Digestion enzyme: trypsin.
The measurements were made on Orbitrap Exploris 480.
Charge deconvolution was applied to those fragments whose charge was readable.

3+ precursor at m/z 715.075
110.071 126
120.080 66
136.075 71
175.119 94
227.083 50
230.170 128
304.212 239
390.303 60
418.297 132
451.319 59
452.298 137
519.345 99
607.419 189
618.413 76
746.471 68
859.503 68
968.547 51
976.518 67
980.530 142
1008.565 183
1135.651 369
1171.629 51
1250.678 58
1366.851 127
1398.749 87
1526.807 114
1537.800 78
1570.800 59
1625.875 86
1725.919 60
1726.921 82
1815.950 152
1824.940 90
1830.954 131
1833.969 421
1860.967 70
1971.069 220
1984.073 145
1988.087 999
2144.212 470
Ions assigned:
* 1135.651 = y6
* 304.212 = y2^2
* 607.419 = y2
* 1008.565 = b6
* 418.297 = b1
* 110.071 = H immonium
* 519.345 = b2
* 175.119 = y1
* 1726.921 = y11+i
* 618.413 = b3
* 136.075 = Y immonium
* 746.471 = b4
* 859.503 = y4
* 120.080 = F immonium
* 390.303 = a1
* 1725.919 = y11
* 1250.678 = y7
* 1171.629 = b7
Proposed sequence: (tmtpro)-LTVQFDYLHDK(tmtpro)R
Assignment confidence: 0.99
Next best: none close
Chemical formula: C86[13C]14H157N21[15N]4O26
Calculated monoisotopic mass: 2142.2083 Da
Share of listed intensity explained: 35%
Bonds covered: 10 of 11
Order taken from the database: H9-D10